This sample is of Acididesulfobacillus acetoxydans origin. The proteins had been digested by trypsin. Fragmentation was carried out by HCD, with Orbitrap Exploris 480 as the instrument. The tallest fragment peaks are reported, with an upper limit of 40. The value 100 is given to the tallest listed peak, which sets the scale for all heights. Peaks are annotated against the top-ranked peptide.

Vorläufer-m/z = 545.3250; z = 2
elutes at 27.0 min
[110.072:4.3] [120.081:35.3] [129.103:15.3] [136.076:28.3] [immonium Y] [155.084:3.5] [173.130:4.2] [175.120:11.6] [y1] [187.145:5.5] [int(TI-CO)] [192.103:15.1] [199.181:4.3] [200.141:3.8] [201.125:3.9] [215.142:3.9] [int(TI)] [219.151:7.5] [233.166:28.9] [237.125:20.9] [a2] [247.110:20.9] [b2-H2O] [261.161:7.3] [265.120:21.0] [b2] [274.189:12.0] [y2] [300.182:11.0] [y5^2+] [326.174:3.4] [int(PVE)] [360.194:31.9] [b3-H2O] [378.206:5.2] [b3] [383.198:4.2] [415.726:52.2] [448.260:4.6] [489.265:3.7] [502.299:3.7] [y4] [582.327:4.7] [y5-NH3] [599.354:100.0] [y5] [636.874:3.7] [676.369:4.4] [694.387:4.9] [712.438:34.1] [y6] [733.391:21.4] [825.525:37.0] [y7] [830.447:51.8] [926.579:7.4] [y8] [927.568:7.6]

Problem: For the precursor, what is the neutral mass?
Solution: 1088.635 Da, found by subtracting 1.00728 from the m/z and multiplying the difference by 2.

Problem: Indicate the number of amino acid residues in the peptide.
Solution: The peptide is 9 residues long.

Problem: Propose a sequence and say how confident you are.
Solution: YTILPVEVR
Estimated confidence: 0.99

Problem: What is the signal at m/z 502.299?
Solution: The peak at m/z 502.299 is y4: the last 4 residues (VEVR), charge 1+.

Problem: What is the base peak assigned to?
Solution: The peak at m/z 599.354 is y5: the last 5 residues (PVEVR), charge 1+.

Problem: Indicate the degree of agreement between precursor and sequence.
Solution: The calculated m/z is 545.3188, so the error is +11.4 ppm.